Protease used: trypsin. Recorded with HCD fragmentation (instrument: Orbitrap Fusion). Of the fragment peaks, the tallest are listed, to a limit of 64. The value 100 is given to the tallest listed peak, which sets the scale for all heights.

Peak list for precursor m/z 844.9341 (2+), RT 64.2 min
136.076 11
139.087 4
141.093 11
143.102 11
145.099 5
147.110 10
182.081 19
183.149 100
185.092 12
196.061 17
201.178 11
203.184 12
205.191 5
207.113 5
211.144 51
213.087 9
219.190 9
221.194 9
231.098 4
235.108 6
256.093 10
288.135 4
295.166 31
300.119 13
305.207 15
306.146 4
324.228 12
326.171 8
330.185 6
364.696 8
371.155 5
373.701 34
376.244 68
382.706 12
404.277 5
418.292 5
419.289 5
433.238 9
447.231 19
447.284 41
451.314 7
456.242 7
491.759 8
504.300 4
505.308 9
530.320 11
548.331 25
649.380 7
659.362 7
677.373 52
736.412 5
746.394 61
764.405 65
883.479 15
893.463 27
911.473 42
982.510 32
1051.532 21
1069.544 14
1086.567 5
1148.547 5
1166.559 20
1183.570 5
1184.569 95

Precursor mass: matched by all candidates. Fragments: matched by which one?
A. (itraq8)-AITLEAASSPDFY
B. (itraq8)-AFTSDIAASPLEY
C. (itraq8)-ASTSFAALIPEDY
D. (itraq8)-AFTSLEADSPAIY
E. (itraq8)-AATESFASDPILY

Best fit: E
b and y ion matches: 2 for A, 3 for B, 2 for C, 4 for D and 11 for E.

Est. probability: 99%
Ions assigned:
| m/z | ion |
|---|---|
| 183.149 | int PI-CO |
| 1184.569 | b9 |
| 376.244 | b1 |
| 764.405 | b5 |
| 746.394 | b5-H2O |
| 677.373 | b4 |
| 211.144 | int PI |
| 911.473 | b6 |
| 447.284 | b2 |
| 982.510 | b7 |
| 295.166 | y2 |
| 893.463 | b6-H2O |
| 548.331 | b3 |
| 1051.532 | b8-H2O |
| 1166.559 | b9-H2O |
| 182.081 | y1 |
| 883.479 | a6 |
| 1069.544 | b8 |
| 300.119 | int SDP |
| 185.092 | int DP-CO |
| 324.228 | int PIL |
| 136.076 | Y immonium |
| 530.320 | b3-H2O |
| 213.087 | int DP |
| 326.171 | int DPI |
| 659.362 | b4-H2O |
| 649.380 | a4 |
| 235.108 | int SF |
| 419.289 | a2 |
| 736.412 | a5 |
| 207.113 | int SF-CO |
| 371.155 | int ASDP |
| 306.146 | int SFA |
| 288.135 | int SFA-H2O |
| 231.098 | int TE |